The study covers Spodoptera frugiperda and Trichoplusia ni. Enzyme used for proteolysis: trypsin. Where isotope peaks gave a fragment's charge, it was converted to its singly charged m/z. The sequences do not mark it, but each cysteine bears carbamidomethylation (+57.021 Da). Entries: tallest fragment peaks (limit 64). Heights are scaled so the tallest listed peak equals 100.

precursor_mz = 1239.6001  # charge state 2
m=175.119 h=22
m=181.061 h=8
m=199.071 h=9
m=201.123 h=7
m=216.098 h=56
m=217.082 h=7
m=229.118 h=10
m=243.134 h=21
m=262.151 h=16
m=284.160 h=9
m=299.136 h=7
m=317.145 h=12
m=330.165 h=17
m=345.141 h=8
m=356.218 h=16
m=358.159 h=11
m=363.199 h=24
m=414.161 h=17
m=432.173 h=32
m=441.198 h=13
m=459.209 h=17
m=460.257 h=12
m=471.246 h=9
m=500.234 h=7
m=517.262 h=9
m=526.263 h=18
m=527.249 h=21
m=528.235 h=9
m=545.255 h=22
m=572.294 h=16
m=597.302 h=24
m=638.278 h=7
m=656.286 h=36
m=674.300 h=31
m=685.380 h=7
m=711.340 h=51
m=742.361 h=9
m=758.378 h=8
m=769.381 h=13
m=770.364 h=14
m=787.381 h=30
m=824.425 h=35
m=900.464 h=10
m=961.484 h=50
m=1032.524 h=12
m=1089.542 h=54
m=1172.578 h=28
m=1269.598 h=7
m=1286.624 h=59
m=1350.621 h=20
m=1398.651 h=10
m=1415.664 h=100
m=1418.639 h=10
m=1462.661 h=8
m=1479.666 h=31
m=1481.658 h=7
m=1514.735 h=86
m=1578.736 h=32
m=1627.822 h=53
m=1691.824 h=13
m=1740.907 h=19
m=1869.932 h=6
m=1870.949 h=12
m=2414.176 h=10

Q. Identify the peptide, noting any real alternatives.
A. SQTDLELLVENM[Oxidation]GAHLNAYTSR (confidence 0.99)

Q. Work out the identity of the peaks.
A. 175.12 (y1), 199.07 (b2-NH3), 201.12 (int DL-CO), 216.10 (b2), 217.08 (int TD), 229.12 (int DL), 243.13 (int LE), 262.15 (y2), 299.14 (b3-H2O), 317.15 (b3), 330.17 (int TDL), 345.14 (int QTD), 356.22 (int LEL), 358.16 (int DLE), 363.20 (y3), 414.16 (b4-H2O), 432.17 (b4), 459.21 (int TDLE), 471.25 (int DLEL), 517.26 (a5), 526.26 (y4), 527.25 (b5-H2O), 528.24 (b5-NH3), 545.26 (b5), 597.30 (y5), 656.29 (b6-H2O), 674.30 (b6), 711.34 (y6), 770.36 (b7-NH3), 787.38 (b7), 824.43 (y7), 900.46 (b8), 961.48 (y8), 1032.52 (y9), 1089.54 (y10), 1172.58 (y11-CH4SO), 1286.62 (y12-CH4SO), 1350.62 (y12), 1415.66 (y13-CH4SO), 1479.67 (y13), 1514.74 (y14-CH4SO), 1578.74 (y14), 1627.82 (y15-CH4SO), 1691.82 (y15), 1740.91 (y16-CH4SO)